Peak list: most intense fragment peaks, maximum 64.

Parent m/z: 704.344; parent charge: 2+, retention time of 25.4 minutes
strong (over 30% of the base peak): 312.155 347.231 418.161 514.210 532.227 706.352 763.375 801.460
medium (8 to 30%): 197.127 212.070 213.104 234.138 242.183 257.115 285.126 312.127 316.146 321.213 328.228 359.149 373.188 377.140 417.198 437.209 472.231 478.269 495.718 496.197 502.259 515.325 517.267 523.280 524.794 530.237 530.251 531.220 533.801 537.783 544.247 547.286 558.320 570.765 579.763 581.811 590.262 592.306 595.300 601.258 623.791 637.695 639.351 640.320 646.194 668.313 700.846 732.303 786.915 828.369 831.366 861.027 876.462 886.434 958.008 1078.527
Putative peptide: ETVSDIGNNMIKS (prob. 99%)
Elemental formula: C57H98N16O23S; Calculated monoisotopic mass: 1406.6711 Da; Bonds covered: 8 of 12; From protein: Seed biotin-containing protein SBP65 (LOC101504303, A0A1S2XET4); Protein positions: 578-590; Organism: Cicer arietinum; Precursor neutral mass: 1406.673 Da; Stretches of unproven order: E1-V3, I11-S13
Fragment assignments:
b3-H2O: 312.155
y3: 347.231
y7-H2O²⁺: 373.188
b4: 417.198
y4: 478.269
b5-H2O: 514.210
b5: 532.227
y5: 592.306
y6: 706.352
y7: 763.375
y8: 876.462
y10: 1078.527

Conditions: The study examines how germination, homogenisation of sprouts and co-incubation of homogenates from different species enhance proteolysis of seed proteins. Peptides released from chickpea, lentil, mung bean and broccoli were profiled in soaked seeds, sprouted seeds, and homogenised sprouts incubated alone or mixed with other species. The measurements were made on timsTOF Pro.